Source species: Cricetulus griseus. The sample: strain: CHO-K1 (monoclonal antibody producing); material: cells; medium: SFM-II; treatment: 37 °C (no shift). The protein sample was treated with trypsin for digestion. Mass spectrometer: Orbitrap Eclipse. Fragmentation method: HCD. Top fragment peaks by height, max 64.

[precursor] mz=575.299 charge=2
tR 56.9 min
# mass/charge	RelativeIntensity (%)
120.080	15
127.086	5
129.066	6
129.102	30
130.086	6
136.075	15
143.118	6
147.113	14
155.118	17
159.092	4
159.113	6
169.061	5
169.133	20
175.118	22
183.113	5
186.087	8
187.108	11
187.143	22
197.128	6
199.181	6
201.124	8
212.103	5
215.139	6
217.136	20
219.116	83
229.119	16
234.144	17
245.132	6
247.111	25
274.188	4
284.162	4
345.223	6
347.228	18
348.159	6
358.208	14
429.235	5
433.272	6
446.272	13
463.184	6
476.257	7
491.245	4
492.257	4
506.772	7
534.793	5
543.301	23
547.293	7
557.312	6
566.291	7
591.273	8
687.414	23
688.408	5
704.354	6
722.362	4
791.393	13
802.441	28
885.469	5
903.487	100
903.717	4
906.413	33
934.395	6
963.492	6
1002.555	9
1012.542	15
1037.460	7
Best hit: M(ox)VTDIQTAVR
Conf.: almost certain
Lower-ranked matches: none found
Modified residues: oxidation on M1
Share of listed intensity explained: 48%
Measured neutral mass: 1148.583 Da
Ion assignments:
y1 175.118
b2-CH4SO 183.113
int VT 201.124
a2 219.116
int DI 229.119
b2 247.111
y2 274.188
b3-CH4SO 284.162
y3 345.223
b3 348.159
int VTDI 429.235
y4 446.272
b4 463.184
p-CH4SO 2+ 543.301
p-H2O 2+ 566.291
y6 687.414
y7 802.441
y8-H2O 885.469
y8 903.487
y9 1002.555